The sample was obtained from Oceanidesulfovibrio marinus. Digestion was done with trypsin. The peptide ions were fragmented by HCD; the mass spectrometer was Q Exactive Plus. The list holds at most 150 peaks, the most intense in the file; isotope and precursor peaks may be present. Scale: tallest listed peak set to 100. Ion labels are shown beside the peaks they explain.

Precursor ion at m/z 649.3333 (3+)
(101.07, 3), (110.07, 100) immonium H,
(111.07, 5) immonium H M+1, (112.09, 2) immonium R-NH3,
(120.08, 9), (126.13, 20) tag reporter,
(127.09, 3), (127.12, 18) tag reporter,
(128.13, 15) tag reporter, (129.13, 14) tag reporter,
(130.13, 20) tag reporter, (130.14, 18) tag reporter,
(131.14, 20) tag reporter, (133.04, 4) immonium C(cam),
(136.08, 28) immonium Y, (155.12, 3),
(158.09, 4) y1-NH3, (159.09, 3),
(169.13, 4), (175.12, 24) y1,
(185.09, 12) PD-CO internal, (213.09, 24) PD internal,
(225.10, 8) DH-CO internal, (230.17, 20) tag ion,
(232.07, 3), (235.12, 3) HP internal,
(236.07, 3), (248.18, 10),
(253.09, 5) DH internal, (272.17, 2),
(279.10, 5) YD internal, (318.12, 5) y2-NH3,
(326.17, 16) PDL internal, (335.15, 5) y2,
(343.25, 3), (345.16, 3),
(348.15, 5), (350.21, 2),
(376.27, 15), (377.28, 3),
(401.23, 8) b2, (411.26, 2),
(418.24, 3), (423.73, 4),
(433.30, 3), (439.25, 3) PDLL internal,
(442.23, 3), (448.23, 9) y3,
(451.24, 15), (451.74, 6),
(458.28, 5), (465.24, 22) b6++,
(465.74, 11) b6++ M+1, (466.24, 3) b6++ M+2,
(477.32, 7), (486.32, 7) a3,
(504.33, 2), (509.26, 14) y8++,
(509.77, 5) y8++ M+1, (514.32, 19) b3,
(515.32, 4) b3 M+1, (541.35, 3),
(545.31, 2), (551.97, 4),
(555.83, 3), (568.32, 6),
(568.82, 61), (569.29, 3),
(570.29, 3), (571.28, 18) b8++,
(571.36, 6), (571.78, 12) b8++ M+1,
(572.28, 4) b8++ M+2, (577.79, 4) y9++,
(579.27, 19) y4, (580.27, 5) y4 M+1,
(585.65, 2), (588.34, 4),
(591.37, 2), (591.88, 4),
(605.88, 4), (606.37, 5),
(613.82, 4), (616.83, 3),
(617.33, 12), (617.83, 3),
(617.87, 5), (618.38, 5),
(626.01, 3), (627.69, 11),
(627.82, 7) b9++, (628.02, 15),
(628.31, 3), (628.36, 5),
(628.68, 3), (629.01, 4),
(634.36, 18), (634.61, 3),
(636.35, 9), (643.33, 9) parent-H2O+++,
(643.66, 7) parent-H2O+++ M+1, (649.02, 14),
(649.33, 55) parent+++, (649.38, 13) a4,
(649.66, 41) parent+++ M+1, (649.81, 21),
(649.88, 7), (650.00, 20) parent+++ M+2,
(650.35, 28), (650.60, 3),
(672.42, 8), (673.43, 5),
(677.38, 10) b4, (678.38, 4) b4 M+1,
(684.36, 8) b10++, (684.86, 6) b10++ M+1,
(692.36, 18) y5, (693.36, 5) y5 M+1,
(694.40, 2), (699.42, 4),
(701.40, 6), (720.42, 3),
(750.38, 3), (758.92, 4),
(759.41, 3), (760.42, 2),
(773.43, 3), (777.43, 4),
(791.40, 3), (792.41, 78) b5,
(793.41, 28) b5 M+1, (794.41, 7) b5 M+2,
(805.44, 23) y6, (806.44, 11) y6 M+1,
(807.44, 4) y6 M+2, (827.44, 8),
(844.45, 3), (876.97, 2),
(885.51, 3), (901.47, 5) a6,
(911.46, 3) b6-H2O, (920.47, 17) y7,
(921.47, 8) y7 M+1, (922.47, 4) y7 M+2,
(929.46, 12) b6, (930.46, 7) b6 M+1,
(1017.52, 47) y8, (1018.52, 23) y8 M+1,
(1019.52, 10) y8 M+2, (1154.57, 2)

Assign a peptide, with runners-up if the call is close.
[+229.1629]-GNIYDHPDLLMLC[+57.0215]R, near certain, 99%

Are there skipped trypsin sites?
No, none.